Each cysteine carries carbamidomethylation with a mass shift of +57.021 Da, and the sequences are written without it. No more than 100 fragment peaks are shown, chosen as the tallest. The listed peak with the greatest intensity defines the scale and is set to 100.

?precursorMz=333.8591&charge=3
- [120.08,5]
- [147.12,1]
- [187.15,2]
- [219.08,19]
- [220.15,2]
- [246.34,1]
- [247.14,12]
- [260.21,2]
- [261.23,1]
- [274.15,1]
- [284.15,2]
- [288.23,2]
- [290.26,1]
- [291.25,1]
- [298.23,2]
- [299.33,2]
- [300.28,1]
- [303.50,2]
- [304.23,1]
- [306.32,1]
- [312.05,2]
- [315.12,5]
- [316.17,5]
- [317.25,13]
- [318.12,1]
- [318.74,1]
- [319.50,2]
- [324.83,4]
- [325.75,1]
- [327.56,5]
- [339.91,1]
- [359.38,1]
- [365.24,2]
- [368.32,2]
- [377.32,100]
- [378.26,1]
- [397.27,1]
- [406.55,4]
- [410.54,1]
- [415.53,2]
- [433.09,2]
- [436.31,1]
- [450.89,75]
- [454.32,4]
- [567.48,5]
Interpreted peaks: 454.32 = y4, 567.48 = y5, 284.15 = y5++, 377.32 = y7++, 450.89 = y8++, 247.14 = b2, 219.08 = a2, 120.08 = F immonium
Ranked matches:
* VFGELGHLK | 0.99
Elemental formula: C47H74N12O12
Theoretical neutral mass: 998.5549 Da
Bonds covered: 4 of 8
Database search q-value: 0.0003
Protein match: tRNA-2-methylthio-N(6)-dimethylallyladenosine synthase (miaB, O31778)
Location: 121-129
Species: Bacillus subtilis
Neutral mass: 998.555 Da
Residues the ladder does not order: G3-E4, G6-K9

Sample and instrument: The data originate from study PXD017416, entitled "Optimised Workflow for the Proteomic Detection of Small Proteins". The analysed material came from Bacillus subtilis subsp. subtilis str. 168. Sample conditions: strain: 168 trp+; material: cells; extract: Lys-C digest; method: LTQ Orbitrap Elite, CID. Ion dissociation was performed by CID. Fragments were measured at unit resolution, so match them within 0.5 m/z.